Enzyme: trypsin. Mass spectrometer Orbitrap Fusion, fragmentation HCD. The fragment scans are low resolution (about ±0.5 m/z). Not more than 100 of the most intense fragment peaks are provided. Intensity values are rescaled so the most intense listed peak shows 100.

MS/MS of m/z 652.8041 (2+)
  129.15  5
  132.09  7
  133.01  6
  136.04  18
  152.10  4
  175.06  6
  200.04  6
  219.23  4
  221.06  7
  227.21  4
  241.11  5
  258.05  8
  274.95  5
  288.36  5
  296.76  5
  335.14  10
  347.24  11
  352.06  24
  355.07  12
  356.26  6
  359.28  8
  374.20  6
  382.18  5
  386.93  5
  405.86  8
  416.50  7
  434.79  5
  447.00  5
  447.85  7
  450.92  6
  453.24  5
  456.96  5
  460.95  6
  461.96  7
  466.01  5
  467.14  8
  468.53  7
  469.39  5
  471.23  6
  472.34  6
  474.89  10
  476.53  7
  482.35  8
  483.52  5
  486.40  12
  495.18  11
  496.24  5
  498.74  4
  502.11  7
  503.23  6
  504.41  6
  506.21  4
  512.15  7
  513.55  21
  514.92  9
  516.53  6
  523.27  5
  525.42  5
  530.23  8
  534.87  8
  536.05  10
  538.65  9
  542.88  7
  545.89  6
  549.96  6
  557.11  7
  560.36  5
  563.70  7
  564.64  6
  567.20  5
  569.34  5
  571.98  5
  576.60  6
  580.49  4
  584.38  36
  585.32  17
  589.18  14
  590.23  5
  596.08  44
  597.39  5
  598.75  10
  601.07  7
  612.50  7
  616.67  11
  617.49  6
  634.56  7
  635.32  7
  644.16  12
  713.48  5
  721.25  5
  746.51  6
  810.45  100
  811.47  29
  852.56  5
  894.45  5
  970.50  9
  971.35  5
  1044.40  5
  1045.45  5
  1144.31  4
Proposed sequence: YGNC(cam)PEPAQIR, confident, 99%
PTMs: carbamidomethylation on C4 | Mass error: -3.3 ppm | Cleavages seen: 7 of 10 | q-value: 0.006 | Observed mass: 1303.594 Da
Assigned peaks: y1 +R (175.06), y2 +I (288.36), y5 +PAQ (584.38), y6 +E (713.48), y7 +P (810.45), y8 +C(cam) (970.50), b2 +YG (221.06), b3 +N (335.14), b4 +C(cam) (495.18), b6 +PE (721.25), a4 (467.14), b4 13C (496.24), y5 13C (585.32), y7 13C (811.47), y8 13C (971.35)